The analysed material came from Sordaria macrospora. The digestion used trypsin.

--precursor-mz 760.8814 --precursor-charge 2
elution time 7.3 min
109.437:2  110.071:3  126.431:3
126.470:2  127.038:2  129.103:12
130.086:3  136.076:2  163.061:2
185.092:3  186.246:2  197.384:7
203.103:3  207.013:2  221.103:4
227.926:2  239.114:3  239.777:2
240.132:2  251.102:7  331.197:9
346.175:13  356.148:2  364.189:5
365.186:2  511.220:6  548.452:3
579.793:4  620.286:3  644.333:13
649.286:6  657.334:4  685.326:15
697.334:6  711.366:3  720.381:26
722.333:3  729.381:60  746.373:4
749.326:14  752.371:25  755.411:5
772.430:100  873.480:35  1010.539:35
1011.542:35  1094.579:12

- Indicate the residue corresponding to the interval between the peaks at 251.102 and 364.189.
  The gap amounts to 113.087; the matching residue is leucine or isoleucine (L/I) at residue mass 113.084.

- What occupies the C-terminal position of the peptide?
  Lysine, symbol K.

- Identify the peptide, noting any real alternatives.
  YSIM[+15.9949]HTPSTRPSK
Estimated probability: 99%

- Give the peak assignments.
  772.430 = y7; 873.480 = y8; 1011.542 = y9 iso1; 1010.539 = y9; 752.371 = precursor-NH3²⁺; 685.326 = b6-CH4SO; 749.326 = b6; 346.175 = b3-H2O; 129.103 = y1-H2O; 331.197 = y3; 251.102 = b2; 511.220 = b4; 364.189 = b3; 755.411 = y7-NH3; 221.103 = internal HT-H2O; 185.092 = internal PS; 110.071 = immonium H; 239.114 = internal HT; 130.086 = y1-NH3; 136.076 = immonium Y

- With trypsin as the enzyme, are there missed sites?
  No.